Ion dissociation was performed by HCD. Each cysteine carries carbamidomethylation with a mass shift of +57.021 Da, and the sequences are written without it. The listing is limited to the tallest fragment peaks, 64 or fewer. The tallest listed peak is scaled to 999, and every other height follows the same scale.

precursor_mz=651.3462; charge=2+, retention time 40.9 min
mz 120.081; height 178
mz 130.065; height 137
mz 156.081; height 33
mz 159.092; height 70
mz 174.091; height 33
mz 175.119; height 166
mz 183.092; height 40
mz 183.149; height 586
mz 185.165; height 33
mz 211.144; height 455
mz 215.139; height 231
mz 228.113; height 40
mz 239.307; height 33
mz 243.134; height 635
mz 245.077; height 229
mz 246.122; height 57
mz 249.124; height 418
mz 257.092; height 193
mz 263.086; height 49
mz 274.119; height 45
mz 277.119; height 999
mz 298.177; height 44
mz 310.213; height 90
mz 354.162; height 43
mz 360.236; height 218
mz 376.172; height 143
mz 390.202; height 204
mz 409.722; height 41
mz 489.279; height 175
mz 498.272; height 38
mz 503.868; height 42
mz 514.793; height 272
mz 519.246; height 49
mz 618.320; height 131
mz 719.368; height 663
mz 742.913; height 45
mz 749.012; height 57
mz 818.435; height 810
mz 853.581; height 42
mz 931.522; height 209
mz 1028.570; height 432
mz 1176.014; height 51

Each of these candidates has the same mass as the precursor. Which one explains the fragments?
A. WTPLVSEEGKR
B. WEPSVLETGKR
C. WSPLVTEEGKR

Answer: C
b and y ions with a match: 5 for A, 2 for B and 11 for C.

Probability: 0.99
Marked peaks: 175.119 [y1 +R] | 360.236 [y3 +GK] | 489.279 [y4 +E] | 618.320 [y5 +E] | 719.368 [y6 +T] | 818.435 [y7 +V] | 409.722 [y7^2] | 931.522 [y8 +L] | 1028.570 [y9 +P] | 514.793 [y9^2] | 274.119 [b2 +WS] | 246.122 [a2] | 298.177 [internal-SPL] | 310.213 [internal-PLV] | 159.092 [imm(W)]